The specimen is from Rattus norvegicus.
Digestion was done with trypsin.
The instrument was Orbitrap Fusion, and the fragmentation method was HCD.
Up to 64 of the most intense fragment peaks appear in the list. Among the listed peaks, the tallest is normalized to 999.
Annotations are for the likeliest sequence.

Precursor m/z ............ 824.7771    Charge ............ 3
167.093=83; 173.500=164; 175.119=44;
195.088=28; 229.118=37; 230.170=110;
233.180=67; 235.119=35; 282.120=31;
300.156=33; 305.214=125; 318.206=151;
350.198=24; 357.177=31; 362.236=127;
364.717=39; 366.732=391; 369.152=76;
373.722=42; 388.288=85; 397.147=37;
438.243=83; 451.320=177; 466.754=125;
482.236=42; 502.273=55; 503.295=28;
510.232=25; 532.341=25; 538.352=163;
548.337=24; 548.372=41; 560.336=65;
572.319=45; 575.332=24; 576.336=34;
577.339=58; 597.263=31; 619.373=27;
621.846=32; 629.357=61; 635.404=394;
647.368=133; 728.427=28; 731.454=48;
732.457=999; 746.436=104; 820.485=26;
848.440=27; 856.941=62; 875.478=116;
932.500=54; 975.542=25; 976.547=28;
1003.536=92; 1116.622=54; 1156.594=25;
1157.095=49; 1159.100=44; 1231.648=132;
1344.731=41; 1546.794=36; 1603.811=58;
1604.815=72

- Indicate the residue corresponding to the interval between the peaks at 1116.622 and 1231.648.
  Taking the difference yields 115.026, in agreement with aspartate (D), residue mass 115.027.

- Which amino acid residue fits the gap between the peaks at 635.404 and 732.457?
  Delta = 97.053; match: proline (P) (residue mass 97.053).

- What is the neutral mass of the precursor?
  The value is 2471.309 Da, the product of (m/z − 1.00728) and 3.

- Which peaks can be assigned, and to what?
  y1+ +K(+304.21)	451.32
y2+ +S	538.35
y3+ +P	635.40
y3++	318.21
y4+ +P	732.46
y4++	366.73
b1+ +(+304.21)-G	362.24
b3+ +PT	560.34
b4+ +S	647.37
b5+ +V	746.44
b6+ +E	875.48
b7+ +G	932.50
b8+ +A	1003.54
b9+ +L	1116.62
b10+ +D	1231.65
b11+ +L	1344.73
b13+ +SD	1546.79
b14+ +G	1603.81
b4-H2O+	629.36
b5-H2O+	728.43
a3+	532.34
a4+	619.37
a8+	975.54
internal GH-CO	167.09
internal GH	195.09
internal VE	229.12
internal HP	235.12
internal ALD	300.16
internal VEGA	357.18
internal SDGH	397.15
whole tag	305.21
a8+ isotope	976.55
b14+ isotope	1604.82

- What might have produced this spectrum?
  (+304.21)-GPTSVEGALDLSDGHPPSK(+304.21) (0.99)

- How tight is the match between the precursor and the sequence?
  theoretical_mz=824.7790; error=-2.4 ppm.

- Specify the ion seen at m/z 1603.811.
  m/z: 1603.811 | Ion: b14+ | Description: the first 14 residues (GPTSVEGALDLSDG), charge 1+

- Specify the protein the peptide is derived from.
  Centrosomal protein 43 (Cep43, Q4V7C1), residues 141 to 159.

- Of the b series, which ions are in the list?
  b1, b3, b4, b5, b6, b7, b8, b9, b10, b11, b13 and b14.